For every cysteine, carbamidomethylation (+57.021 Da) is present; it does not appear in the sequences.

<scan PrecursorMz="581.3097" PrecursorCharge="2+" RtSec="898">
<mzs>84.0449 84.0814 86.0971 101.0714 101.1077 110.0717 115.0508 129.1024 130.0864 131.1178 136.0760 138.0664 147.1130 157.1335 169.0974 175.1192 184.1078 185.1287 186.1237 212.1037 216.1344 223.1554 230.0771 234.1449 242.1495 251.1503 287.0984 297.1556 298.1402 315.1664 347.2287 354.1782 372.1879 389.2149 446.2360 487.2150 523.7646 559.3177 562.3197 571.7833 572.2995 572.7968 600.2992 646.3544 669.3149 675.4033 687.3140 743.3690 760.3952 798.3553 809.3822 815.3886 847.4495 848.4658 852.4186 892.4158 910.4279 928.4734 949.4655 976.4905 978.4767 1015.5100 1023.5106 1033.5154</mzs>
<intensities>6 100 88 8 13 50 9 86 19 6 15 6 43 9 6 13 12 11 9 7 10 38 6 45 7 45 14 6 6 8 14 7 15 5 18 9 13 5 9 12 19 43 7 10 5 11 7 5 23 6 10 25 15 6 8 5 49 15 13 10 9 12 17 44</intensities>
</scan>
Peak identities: 84.0449 [immonium E-H2O], 84.0814 [immonium K-NH3], 86.0971 [immonium L/I], 101.0714 [immonium Q], 101.1077 [a1], 129.1024 [y1-H2O], 130.0864 [y1-NH3], 147.1130 [y1], 169.0974 [b2-NH3], 186.1237 [b2], 216.1344 [y2-H2O], 234.1449 [y2], 242.1495 [QL internal], 297.1556 [b3-H2O], 298.1402 [b3-NH3], 315.1664 [b3], 347.2287 [y3], 354.1782 [b4-H2O], 372.1879 [b4], 487.2150 [b5], 562.3197 [y5], 572.2995 [parent-H2O²⁺], 572.7968 [parent-NH3²⁺], 600.2992 [b6], 669.3149 [b7-H2O], 675.4033 [y6], 798.3553 [b8-NH3], 815.3886 [b8], 847.4495 [y8], 928.4734 [b9], 976.4905 [y9], 1015.5100 [b10], 1033.5154 [y10]
Ranking:
- KGEGDLSQLSK (0.99)
Mods: none
Calculated mass: 1160.6037 Da
Precursor mass error: +1.0 ppm
Intensity explained: 61%
Species: Homo sapiens
Measured neutral mass: 1160.605 Da
Stretches of unproven order: S7-Q8

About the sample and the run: Sample source (organism): Homo sapiens. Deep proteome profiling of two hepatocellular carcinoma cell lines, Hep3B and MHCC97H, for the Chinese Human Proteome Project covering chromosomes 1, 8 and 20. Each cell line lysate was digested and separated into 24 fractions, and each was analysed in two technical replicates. Sample conditions: run type: fraction series; strain: Hep3B; material: cells; health: hepatocellular carcinoma; method: Q Exactive, data-dependent LC-MS/MS; fraction: fraction 19. Fragmentation was done with HCD.